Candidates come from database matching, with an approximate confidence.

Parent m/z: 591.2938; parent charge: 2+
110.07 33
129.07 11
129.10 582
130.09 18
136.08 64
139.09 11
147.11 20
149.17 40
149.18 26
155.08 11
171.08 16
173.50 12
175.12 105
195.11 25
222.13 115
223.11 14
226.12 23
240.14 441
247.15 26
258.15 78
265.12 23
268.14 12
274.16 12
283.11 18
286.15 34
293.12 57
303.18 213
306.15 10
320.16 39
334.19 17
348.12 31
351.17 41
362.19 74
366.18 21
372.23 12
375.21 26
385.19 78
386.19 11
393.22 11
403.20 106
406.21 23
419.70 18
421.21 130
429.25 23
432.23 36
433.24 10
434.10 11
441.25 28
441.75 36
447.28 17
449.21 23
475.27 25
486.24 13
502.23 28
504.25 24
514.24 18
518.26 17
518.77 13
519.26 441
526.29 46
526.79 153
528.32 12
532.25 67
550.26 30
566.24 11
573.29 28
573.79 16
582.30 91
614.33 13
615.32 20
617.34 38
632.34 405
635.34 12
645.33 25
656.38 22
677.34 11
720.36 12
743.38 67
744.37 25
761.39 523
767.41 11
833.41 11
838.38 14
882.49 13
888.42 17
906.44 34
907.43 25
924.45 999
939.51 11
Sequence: EKYEISEQR
ID confidence: confident, 99%
Also possible: none found
PTMs: none | Precursor error: +0.5 ppm | Share of listed intensity explained: 66% | Bonds covered: 7 of 8 | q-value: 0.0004 | Observed mass: 1180.573 Da | Order not fixed by the main ion series: E1-K2
Fragment ions: 136.08 (imm(Y)) | 175.12 (y1) | 240.14 (b2-H2O) | 258.15 (b2) | 265.12 (internal YE-CO) | 286.15 (y2-NH3) | 293.12 (internal YE) | 303.18 (y2) | 393.22 (a3) | 403.20 (b3-H2O) | 406.21 (internal YEI) | 421.21 (b3) | 432.23 (y3) | 502.23 (y4-NH3) | 518.26 (y8-NH3²⁺) | 519.26 (y4) | 532.25 (b4-H2O) | 550.26 (b4) | 582.30 (precursor-H2O²⁺) | 614.33 (y5-H2O) | 615.32 (y5-NH3) | 632.34 (y5) | 645.33 (b5-H2O) | 743.38 (y6-H2O) | 761.39 (y6) | 906.44 (y7-H2O) | 907.43 (y7-NH3) | 924.45 (y7)

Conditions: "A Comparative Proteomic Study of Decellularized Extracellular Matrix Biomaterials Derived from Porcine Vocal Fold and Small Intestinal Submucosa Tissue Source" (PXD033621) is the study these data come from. The sample material stems from Sus scrofa. Sample details: material: small intestinal submucosa; treatment: decellularized (commercial). The proteins underwent trypsin digestion. Data acquired on Orbitrap Fusion.